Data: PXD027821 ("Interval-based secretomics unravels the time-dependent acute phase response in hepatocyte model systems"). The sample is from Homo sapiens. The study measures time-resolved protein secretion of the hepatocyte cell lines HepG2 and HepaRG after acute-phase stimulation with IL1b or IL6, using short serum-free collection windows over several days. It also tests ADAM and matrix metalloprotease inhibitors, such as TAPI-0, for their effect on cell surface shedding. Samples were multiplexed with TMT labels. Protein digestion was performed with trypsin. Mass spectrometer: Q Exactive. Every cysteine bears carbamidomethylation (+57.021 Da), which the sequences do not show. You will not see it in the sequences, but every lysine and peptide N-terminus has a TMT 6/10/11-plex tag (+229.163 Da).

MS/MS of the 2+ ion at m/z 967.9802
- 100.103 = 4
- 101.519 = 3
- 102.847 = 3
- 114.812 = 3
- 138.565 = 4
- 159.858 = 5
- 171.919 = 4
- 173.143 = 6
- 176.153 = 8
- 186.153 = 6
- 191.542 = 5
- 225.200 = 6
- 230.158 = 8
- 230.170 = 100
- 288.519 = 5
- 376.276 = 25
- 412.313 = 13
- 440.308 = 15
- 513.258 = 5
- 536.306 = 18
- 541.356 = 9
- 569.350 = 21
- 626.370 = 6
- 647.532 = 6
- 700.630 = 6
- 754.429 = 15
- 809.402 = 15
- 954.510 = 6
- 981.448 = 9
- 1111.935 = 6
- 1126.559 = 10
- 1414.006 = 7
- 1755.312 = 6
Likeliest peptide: PLEGQAEGDSGECK - 0.99
Chemical formula: C74[13C]8H133N19[15N]2O30S; Monoisotopic mass: 1933.9457 Da; Matched intensity: 71%; Cleavages seen: 8 of 13
What each peak is: [(376.276, "y1"), (536.306, "y2"), (809.402, "y5"), (981.448, "y7"), (440.308, "b2"), (569.350, "b3"), (626.370, "b4"), (754.429, "b5"), (954.510, "b7"), (1126.559, "b9"), (412.313, "a2"), (541.356, "a3"), (230.170, "whole tag")]